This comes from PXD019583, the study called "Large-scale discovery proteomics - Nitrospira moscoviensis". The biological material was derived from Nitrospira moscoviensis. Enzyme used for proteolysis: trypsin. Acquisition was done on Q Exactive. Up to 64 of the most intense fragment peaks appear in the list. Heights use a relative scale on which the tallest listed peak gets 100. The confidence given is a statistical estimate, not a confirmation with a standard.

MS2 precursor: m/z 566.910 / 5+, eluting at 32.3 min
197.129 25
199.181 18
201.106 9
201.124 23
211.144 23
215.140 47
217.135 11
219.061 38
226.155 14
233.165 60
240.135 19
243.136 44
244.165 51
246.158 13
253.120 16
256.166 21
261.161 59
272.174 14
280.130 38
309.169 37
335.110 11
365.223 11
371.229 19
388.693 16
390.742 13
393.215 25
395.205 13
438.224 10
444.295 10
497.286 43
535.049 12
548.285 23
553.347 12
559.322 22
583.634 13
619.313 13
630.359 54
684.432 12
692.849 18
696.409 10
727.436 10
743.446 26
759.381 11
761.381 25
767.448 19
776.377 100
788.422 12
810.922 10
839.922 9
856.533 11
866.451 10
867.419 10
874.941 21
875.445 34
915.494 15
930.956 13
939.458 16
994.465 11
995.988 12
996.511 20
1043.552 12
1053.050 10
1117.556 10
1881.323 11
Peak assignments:
| m/z | ion |
|---|---|
| 244.165 | y2 |
| 915.494 | y7 |
| 1043.552 | y8 |
| 619.313 | y10++ |
| 692.849 | y11++ |
| 761.381 | y12++ |
| 810.922 | y13++ |
| 874.941 | y15++ |
| 583.634 | y15+++ |
| 939.458 | y16++ |
| 995.988 | y17++ |
| 256.166 | b3 |
| 727.436 | b7 |
| 226.155 | y2-H2O |
| 930.956 | y16-NH3++ |
| 875.445 | y15++ M+1 |
Putative peptide: GVVTIKELLEAGVHFGHQTNRWNPK, almost certain
Modified residues: none | Chemical formula: C128H200N38O35 | Share of listed intensity explained: 22% | Backbone bonds with an ion: 12 of 24 | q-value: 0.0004 | Protein match: Small ribosomal subunit protein uS2 (rpsB, A0A0K2GB56)